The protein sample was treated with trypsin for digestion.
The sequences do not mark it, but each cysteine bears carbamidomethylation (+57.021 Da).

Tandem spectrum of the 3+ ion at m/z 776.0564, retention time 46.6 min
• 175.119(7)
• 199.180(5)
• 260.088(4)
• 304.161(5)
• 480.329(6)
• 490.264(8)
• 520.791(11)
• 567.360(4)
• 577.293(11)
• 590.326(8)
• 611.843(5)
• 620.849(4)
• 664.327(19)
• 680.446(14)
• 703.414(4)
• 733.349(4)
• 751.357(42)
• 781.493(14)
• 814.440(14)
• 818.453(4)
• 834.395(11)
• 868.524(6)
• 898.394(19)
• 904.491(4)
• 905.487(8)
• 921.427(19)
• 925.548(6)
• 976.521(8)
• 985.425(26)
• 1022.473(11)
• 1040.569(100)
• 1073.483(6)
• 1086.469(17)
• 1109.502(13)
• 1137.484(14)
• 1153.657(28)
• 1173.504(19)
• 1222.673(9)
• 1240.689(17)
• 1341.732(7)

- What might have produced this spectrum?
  {"RPLLSLTSGDLSTSM(ox)SSSSVER": "99%"}

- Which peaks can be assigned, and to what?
  y1	175.12
int(SGD)	260.09
y2	304.16
b4	480.33
y4	490.26
b10^2+	520.79
b5	567.36
y5	577.29
b12-H2O^2+	611.84
b12^2+	620.85
y6	664.33
b6	680.45
y7-H2O	733.35
y7	751.36
b7	781.49
y8-CH4SO	834.40
b8	868.52
y8	898.39
y9-CH4SO	921.43
b9	925.55
y9	985.43
y10-CH4SO	1022.47
b10	1040.57
y10	1086.47
y11-CH4SO	1109.50
b11	1153.66
y11	1173.50
b12-H2O	1222.67
b12	1240.69
b13	1341.73

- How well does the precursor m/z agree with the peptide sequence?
  A theoretical m/z of 776.0567 puts the error at -0.4 ppm.